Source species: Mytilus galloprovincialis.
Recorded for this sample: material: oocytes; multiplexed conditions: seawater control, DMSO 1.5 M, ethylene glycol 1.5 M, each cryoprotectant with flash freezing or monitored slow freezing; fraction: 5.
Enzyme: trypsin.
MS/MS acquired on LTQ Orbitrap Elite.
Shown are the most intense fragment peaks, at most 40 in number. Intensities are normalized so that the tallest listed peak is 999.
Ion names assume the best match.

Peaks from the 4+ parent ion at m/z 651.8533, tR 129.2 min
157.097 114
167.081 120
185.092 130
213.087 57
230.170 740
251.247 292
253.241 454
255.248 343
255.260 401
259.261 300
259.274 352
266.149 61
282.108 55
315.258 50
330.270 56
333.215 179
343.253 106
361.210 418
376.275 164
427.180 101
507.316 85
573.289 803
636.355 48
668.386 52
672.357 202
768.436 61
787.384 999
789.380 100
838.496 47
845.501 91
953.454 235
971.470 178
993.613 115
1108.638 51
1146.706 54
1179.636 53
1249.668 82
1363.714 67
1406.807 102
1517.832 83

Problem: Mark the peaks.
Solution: y_1 +K(tmt) (376.275), y_2 +M (507.316), y_3 +E (636.355), y_4 +K(tmt) (993.613), y_5 +D (1108.638), y_7++ +NL (668.386), y_8 +A (1406.807), b_1 +(tmt)-M (361.210), b_3 +PD (573.289), b_4 +V (672.357), b_5 +D (787.384), b_7 +PS (971.470), y_9-NH3 (1517.832), b_7-H2O (953.454), a_1 (333.215), internal PS-CO (157.097), internal PS-H2O (167.081), internal PS (185.092), internal PD (213.087), internal PDVD (427.180), intact tag (230.170)

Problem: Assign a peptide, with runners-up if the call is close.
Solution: (tmt)-MPDVDPSVQANLDK(tmt)EMK(tmt)
Est. probability: 0.99
Alternatives: nothing close

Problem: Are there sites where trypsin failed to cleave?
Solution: 1 (after K14).

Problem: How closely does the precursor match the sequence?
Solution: The theoretical value, m/z 651.8550, yields a relative error of -2.6 ppm.

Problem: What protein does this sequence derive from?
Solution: ATP synthase-coupling factor 6, mitochondrial (MGAL_10B092373A, A0A8B6GBE6), residues 64 to 80 (other genes whose proteins hold it: 1).

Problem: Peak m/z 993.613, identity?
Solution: m/z 993.613, ion y_4, the last 4 residues (KEMK), charge 1+.